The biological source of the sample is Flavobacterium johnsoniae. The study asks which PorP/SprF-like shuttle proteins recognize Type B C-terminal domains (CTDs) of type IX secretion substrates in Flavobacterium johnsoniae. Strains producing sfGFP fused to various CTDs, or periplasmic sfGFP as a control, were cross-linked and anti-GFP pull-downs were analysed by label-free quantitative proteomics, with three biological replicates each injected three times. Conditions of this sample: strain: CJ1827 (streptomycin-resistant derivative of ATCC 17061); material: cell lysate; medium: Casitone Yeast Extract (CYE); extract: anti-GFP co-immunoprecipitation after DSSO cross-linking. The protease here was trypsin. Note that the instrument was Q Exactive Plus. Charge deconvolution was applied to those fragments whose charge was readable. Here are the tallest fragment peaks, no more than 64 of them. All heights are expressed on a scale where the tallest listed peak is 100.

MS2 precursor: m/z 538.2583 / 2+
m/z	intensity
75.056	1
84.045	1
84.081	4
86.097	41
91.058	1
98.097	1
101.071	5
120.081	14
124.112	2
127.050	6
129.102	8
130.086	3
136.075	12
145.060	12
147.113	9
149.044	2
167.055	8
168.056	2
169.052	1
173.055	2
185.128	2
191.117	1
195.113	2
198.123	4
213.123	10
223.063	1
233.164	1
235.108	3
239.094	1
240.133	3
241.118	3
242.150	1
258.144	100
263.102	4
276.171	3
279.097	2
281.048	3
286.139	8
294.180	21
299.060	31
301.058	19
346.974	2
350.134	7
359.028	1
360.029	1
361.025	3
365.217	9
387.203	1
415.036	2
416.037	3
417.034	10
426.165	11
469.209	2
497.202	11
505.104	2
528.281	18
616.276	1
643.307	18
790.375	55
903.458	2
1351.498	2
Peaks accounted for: y1 +K 147.113, y2 +F 294.180, y3 +A 365.217, y4 +Y 528.281, y5 +D 643.307, y6 +F 790.375, y7 +L 903.458, b1 +[Carbamidomethyl]-D 173.055, b2 +L 286.139, y1-H2O 129.102, y1-NH3 130.086, y2-H2O 276.171, a1 145.060, a2 258.144, YA internal 235.108, FD internal 263.102, DY internal 279.097, DYA internal 350.134, FDY internal 426.165, FDYA internal 497.202, imm K-NH3 84.081, imm L/I 86.097, imm F 120.081, imm Y 136.075
Ranked matches:
1. [Carbamidomethyl]-DLFDYAFK, toss-up, 60%
2. D[Carbamidomethyl]LFDYAFK, long shot, 30%
Localization is not certain.
From protein: Peptidase M1 membrane alanine aminopeptidase domain-containing protein (SAMN05444388_101130, A0A1M5FVS1) | Residues: 526-533 | Organism: Flavobacterium johnsoniae | Precursor neutral mass: 1074.502 Da